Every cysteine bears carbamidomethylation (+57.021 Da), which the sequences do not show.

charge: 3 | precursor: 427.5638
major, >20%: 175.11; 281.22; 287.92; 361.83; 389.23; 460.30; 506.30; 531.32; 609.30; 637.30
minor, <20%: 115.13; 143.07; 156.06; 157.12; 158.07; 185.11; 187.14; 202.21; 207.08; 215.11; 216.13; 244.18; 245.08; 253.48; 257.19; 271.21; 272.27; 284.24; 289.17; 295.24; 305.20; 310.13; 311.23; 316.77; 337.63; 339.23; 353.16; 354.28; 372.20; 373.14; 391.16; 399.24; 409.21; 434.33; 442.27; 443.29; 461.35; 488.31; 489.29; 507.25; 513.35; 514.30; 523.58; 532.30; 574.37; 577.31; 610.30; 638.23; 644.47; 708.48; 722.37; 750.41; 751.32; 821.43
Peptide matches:
1. SFRDMIAATLR (99%)
Elemental formula: C55H93N17O16S | Theoretical neutral mass: 1279.6707 Da | Intensity explained: 59% | Cleavages seen: 7 of 10 | Precursor neutral mass: 1279.670 Da
Fragment ions:
157.12: y1-H2O
158.07: y1-NH3
175.11: y1
207.08: a2
253.48: b4^2
271.21: y2-NH3
372.20: y3-NH3
389.23: y3
391.16: b3
442.27: y4-H2O
460.30: y4
461.35: y4 iso1
506.30: b4
507.25: b4 iso1
513.35: y5-H2O
531.32: y5
532.30: y5 iso1
637.30: b5
638.23: b5 iso1
644.47: y6
722.37: a6
750.41: b6
751.32: b6 iso1
821.43: b7

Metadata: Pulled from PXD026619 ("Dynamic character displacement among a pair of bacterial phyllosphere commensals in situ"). Species listed for the study: Rhizobium sp. Leaf68 and Sphingomonas sp. Leaf257. The digest was prepared with trypsin. For these measurements the instrument was Orbitrap Fusion and fragmentation was done by HCD. Low-resolution MS/MS; allow 0.5 m/z on fragment masses.